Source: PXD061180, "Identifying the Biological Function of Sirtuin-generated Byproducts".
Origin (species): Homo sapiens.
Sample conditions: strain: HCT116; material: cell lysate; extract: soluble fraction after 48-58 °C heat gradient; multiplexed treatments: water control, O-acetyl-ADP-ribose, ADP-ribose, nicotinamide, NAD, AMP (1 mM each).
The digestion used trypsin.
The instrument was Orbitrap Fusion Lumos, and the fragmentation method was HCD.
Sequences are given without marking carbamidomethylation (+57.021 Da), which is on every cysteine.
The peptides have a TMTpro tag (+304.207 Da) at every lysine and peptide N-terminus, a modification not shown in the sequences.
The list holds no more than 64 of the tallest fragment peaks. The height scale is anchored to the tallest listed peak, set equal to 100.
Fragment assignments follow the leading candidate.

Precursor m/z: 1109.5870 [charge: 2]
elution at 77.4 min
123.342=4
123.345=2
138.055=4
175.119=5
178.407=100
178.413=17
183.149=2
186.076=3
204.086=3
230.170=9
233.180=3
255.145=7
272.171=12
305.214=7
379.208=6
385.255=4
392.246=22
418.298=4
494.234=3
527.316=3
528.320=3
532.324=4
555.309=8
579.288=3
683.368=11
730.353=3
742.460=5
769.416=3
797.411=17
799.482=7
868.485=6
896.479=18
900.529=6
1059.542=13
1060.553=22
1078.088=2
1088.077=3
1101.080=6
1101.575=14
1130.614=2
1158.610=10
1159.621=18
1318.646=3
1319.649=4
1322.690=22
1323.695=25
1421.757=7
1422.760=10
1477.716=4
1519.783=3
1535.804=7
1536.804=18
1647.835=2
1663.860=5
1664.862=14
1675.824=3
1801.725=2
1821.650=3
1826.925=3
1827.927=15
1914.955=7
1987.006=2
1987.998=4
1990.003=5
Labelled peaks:
y1+	175.12
y2+	272.17
y3+	385.26
y4+	532.32
y6+	742.46
y7+	799.48
y8+	900.53
y9+	1060.55
y10+	1159.62
y11+	1322.69
y12+	1421.76
y13+	1535.80
y14+	1663.86
y15+	1826.93
b1+	392.25
b2+	555.31
b3+	683.37
b4+	797.41
b5+	896.48
b6+	1059.54
b7+	1158.61
b8+	1318.65
y2-NH3+	255.15
a2+	527.32
a4+	769.42
a5+	868.49
a7+	1130.61
precursor-NH3++	1101.08
whole tag	305.21
precursor-NH3++ M+1	1101.58
b8+ M+1	1319.65
y11+ M+1	1323.70
y12+ M+1	1422.76
Leading candidate: SYQNVYVCTGPLFLPR
How sure: firm, 99%
Modifications: only the fixed ones; Chemical formula: C96[13C]7H157N23[15N]2O27S; Explained intensity: 55%; From protein: Endonuclease G, mitochondrial (ENDOG, Q14249); Protein's organism: Homo sapiens; Measured neutral mass: 2217.159 Da; Stretches of unproven order: P11-L12